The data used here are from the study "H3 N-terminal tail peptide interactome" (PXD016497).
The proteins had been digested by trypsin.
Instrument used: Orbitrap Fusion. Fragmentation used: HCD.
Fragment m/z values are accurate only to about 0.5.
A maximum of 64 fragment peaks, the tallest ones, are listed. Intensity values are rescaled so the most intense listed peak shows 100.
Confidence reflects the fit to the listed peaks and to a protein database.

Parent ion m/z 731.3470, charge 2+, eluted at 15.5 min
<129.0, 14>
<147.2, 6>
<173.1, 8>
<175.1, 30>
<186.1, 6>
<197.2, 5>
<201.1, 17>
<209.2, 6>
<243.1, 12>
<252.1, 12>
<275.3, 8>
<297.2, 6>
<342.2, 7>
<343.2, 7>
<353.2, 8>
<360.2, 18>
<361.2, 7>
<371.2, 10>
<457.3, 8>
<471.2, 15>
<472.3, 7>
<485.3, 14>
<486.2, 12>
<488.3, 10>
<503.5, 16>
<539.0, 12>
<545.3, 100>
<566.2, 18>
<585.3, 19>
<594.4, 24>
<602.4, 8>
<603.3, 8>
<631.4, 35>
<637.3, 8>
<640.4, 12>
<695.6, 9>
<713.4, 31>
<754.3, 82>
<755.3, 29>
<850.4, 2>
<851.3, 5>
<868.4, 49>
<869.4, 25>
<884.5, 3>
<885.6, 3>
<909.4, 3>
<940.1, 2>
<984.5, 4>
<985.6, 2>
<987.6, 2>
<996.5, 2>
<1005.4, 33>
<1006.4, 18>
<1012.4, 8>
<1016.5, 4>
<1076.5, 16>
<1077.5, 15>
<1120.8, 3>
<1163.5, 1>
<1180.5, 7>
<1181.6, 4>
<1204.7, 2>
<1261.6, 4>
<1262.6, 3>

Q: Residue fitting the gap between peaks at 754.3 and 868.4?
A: A gap of 114.1 fits asparagine (N), residue mass 114.0.

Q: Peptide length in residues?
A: It has 13 residues.

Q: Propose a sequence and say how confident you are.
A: AEGQAHNPSFTFR (99%)

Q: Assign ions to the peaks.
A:
y6 754.3
y7 868.4
y11 2+ 631.4
y8 1005.4
y1 175.1
y6 M+1 755.3
y7 M+1 869.4
y8 M+1 1006.4
a6 566.2
b2 201.1
y8 2+ 503.5
y9 1076.5
y9 2+ 539.0
b5 457.3
a2 173.1
y7-NH3 851.3
y11 1261.6
y11 M+1 1262.6
y7-H2O 850.4

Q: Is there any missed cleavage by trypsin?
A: It has none.

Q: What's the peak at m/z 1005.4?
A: The peak at m/z 1005.4 comes from y8, that is, the last 8 residues (HNPSFTFR), charge 1+.

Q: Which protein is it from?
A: Interferon-inducible double-stranded RNA-dependent protein kinase activator A homolog A (prkra-a, Q7ZYA5), residues 54 to 66 (not unique: other genes encoding it, 1).

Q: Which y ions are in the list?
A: y1, y6, y7, y8, y9 and y11.